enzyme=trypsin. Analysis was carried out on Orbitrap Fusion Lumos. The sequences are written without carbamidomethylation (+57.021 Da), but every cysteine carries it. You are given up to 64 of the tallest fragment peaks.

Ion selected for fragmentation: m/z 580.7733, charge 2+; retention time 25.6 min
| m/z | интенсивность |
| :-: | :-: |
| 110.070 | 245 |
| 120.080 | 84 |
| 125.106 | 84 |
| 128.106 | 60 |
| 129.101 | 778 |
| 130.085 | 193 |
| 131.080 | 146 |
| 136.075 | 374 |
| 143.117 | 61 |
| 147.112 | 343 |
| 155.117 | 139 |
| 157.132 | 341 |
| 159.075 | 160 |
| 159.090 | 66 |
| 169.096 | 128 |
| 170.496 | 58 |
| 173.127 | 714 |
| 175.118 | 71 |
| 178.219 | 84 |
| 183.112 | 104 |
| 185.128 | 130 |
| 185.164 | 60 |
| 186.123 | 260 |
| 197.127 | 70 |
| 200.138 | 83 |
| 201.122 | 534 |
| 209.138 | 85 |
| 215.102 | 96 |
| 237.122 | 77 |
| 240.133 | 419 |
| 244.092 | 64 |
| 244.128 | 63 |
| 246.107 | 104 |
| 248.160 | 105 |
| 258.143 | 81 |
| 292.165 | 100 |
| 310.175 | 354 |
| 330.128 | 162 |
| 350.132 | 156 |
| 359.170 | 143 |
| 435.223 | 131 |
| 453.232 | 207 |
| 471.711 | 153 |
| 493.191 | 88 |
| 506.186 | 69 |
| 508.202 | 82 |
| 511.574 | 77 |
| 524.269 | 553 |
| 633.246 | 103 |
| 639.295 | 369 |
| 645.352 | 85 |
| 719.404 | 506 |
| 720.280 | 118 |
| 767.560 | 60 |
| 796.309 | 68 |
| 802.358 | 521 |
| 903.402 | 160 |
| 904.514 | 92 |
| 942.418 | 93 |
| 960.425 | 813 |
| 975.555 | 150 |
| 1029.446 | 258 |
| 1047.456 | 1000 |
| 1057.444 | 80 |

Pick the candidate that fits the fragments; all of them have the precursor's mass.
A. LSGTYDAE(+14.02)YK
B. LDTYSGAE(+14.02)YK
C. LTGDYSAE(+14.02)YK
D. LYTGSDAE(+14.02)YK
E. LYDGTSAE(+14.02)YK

Answer: A, LSGTYDAE(+14.02)YK. Count of matched b and y ions: 11 for A, 5 for B, 5 for C, 7 for D and 5 for E.

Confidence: highly likely
Ion assignments:
y1 147.112
y2 310.175
y3 453.232
y4 524.269
y5 639.295
y6 802.358
y7 903.402
y8 960.425
y9 1047.456
b2 201.122
b3 258.143
y1-H2O 129.101
y1-NH3 130.085
y2-H2O 292.165
y3-H2O 435.223
y8-H2O 942.418
y8-H2O^2+ 471.711
y9-H2O 1029.446
b2-H2O 183.112
b3-H2O 240.133
a2 173.127
int GT-CO 131.080
int GT 159.075
int AE(+14.02) 215.102
int SGT 246.107
int DAE(+14.02) 330.128
int YDA 350.132
int YDAE(+14.02) 493.191
imm. Y 136.075